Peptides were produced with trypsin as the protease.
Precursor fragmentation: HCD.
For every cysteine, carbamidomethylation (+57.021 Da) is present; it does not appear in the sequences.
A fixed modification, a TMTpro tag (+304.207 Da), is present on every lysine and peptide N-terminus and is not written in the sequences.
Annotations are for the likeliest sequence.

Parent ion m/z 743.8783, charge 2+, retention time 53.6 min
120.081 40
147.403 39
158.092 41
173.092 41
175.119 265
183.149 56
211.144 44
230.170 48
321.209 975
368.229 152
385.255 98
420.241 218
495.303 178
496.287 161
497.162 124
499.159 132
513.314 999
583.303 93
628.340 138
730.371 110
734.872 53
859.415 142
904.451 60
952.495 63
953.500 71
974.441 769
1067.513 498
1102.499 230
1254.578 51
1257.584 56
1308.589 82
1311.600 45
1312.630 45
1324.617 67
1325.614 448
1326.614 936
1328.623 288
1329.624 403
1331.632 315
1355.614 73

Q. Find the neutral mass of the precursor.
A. 1485.742 Da, i.e. (m/z − 1.00728) × 2.

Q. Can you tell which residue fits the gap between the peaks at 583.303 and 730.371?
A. The residue matching the gap of 147.068 is phenylalanine (F), residue mass 147.068.

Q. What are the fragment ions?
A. 175.12 = y1, 385.26 = y3, 513.31 = y4, 628.34 = y5, 904.45 = y7, 1067.51 = y8, 420.24 = b1, 583.30 = b2, 730.37 = b3, 859.42 = b4, 974.44 = b5, 1102.50 = b6, 1312.63 = b8, 158.09 = y1-NH3, 368.23 = y3-NH3, 495.30 = y4-H2O, 496.29 = y4-NH3, 734.87 = prec-H2O(2+), 183.15 = internal PL-CO, 211.14 = internal PL, 120.08 = imm F

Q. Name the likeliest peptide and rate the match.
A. DYFEDQPLR
Estimated confidence: confident, 99%